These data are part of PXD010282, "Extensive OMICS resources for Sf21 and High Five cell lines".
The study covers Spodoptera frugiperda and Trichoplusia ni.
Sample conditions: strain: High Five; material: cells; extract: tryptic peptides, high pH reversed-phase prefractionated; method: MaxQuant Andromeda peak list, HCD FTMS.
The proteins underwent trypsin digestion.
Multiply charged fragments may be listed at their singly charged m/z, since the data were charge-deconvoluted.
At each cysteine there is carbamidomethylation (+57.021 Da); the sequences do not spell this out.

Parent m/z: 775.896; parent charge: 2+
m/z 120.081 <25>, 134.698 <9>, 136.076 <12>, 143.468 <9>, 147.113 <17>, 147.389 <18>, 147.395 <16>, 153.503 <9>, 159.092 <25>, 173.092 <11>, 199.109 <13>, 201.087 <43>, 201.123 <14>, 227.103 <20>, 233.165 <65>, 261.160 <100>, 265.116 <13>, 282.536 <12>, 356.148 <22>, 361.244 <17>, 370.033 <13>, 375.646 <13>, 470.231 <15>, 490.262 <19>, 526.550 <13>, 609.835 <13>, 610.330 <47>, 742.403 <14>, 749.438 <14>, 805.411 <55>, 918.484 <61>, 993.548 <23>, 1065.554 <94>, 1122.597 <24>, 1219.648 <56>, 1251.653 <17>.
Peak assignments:
147.113  y1 +K
261.160  y2 +N
490.262  y5 +TAG
805.411  y8 +SN[+0.9840]I
918.484  y9 +L
1065.554  y10 +F
1251.653  y11 +W
201.087  b2 +EA
173.092  a2
201.123  internal LS
120.081  imm. F
159.092  imm. W
Potential peptides:
* EAVWFLSN[+0.9840]ITAGNK (probable)
Explained intensity: 50%; Bonds covered: 8 of 13; Neutral mass: 1549.777 Da